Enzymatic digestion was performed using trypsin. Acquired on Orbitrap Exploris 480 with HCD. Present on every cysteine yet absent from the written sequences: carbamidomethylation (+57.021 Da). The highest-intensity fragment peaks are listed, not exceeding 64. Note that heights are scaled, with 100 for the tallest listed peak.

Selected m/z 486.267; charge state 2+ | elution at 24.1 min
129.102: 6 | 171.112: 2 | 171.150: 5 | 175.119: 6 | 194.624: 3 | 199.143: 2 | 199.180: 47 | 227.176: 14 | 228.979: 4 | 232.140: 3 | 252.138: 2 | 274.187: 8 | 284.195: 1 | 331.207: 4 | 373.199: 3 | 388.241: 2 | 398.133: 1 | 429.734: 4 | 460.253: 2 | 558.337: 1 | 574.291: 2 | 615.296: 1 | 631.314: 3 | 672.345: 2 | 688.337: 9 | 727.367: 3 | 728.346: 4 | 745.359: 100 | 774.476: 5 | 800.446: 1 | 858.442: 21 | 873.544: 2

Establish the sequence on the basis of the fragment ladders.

The neutral mass of the precursor (m/z 486.267, 2+) is 970.519 Da.

The y-ion series, read from the C-terminus, with a start of 19.018 (water plus a proton):
y1 175.119: +156.101 = R
y2 232.140: +57.021 = G
y3 331.207: +99.067 = V
y4 460.253: +129.046 = E
y5 574.291: +114.038 = N
y6 631.314: +57.023 = G
y7 688.337: +57.023 = G
y8 745.359: +57.022 = G
y9 858.442: +113.083 = L/I
Subtracting the last y ion from MH+: 113.08 = L/I

b ions read from the N-terminal end; the starting point is a proton (1.007):
b2 227.176: +226.169 = possibly L/I + L/I
b3 284.195: +57.019 = G

Sequence matched: ILGGGNEVGR (theoretical mass 970.520 Da). The ladders do not distinguish L from I.

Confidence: very high, 99%
Peak assignments:
- LG internal, 171.112
- y1, 175.119
- a2, 199.180
- b2, 227.176
- y2, 232.140
- b3, 284.195
- y3, 331.207
- y4, 460.253
- y5, 574.291
- y6, 631.314
- y7, 688.337
- y8, 745.359
- y9, 858.442